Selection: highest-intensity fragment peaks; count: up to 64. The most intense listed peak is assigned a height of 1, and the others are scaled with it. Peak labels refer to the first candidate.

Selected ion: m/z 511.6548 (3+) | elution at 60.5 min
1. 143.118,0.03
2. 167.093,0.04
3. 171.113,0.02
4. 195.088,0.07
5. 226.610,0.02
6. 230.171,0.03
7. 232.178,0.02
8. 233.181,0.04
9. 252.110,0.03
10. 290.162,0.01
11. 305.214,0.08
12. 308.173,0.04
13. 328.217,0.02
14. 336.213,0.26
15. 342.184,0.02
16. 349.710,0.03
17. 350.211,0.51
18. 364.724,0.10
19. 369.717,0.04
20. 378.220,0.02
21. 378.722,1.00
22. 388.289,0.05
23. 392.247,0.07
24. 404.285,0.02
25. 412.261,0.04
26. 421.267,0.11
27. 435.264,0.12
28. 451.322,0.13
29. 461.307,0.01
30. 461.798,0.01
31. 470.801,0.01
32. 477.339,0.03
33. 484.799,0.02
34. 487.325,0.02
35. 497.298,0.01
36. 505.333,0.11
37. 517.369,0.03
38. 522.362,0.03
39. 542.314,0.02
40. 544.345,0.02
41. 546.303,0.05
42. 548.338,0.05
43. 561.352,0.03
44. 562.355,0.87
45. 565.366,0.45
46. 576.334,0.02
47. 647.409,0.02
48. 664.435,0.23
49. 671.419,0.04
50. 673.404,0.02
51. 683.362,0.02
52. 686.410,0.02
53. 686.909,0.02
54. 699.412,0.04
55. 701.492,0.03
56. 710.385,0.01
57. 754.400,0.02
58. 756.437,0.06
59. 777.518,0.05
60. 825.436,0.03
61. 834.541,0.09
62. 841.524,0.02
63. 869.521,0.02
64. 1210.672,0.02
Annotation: 143.118 int. LG-CO; 167.093 int. GH-CO; 171.113 int. LG; 195.088 int. GH; 252.110 int. GHG; 305.214 cleaved tag; 308.173 int. LGH; 350.211 b(4)²⁺; 369.717 b(5)-H2O²⁺; 378.722 b(5)²⁺; 392.247 b(1); 435.264 b(6)²⁺; 451.322 y(1); 477.339 a(2); 484.799 b(7)²⁺; 487.325 b(2)-H2O; 505.333 b(2); 544.345 b(3)-H2O; 548.338 y(2)-NH3; 562.355 b(3); 565.366 y(2); 647.409 y(3)-NH3; 664.435 y(3); 671.419 a(4); 699.412 b(4); 756.437 b(5); 777.518 y(4); 834.541 y(5); 841.524 a(6); 869.521 b(6)
Matches:
- (+304.21)-SLGHGLVNK(+304.21) 99%
Modified residues: a TMTpro tag on the N-terminus and a TMTpro tag on K9
Theoretical neutral mass: 1531.9332 Da
Matched intensity: 78%
Protein: WD repeat domain 36 (Wdr36, Q3TAQ9)
Neutral mass: 1531.943 Da

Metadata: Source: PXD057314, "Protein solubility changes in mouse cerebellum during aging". The material is from Mus musculus. Protease used: trypsin. The mass spectrometer used was Orbitrap Exploris 480, with HCD as the fragmentation method.